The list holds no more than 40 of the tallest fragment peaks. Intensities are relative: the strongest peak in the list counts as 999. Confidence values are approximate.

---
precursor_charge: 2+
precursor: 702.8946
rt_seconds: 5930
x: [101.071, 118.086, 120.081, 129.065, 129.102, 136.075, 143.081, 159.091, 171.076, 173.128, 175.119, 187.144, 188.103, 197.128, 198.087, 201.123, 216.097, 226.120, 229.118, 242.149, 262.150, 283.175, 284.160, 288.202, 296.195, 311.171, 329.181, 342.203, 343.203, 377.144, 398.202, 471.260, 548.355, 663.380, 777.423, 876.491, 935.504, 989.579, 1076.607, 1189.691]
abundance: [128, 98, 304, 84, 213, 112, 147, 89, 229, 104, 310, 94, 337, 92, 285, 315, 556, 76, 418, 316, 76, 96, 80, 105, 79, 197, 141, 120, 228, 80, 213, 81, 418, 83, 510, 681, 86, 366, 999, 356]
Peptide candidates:
1) NTLSLVNDFIIR, very strong
Molecular formula: C63H105N17O19
Mass error: -1.9 ppm
Intensity explained: 68%
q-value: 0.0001
Protein: Pancreatic secretory granule membrane major glycoprotein GP2 (GP2, P55259)
Location: 299-310
Organism: Homo sapiens
Neutral mass: 1403.775 Da
Stretches of unproven order: N1-T2, F9-I10
Interpreted peaks:
| m/z | ion |
|---|---|
| 1076.607 | y9 |
| 876.491 | y7 |
| 216.097 | b2 |
| 777.423 | y6 |
| 548.355 | y4 |
| 989.579 | y8 |
| 1189.691 | y10 |
| 188.103 | a2 |
| 201.123 | internal LS |
| 175.119 | y1 |
| 120.081 | immonium F |
| 198.087 | b2-H2O |
| 398.202 | b4-H2O |
| 311.171 | b3-H2O |
| 329.181 | b3 |
| 288.202 | y2 |
| 173.128 | internal LS-CO |
| 663.380 | y5 |
| 377.144 | internal NDF |

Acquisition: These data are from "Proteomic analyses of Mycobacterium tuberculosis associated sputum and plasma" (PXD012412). Organisms in this study: Mycobacterium tuberculosis and Homo sapiens. Proteomic survey of sputum and blood plasma from people with active tuberculosis, latent tuberculosis and healthy individuals, aiming to find biomarkers that distinguish infection outcomes. Experimental condition: extract: FASP tryptic digest. The protease here was trypsin. Instrument = Q Exactive; fragmentation = HCD.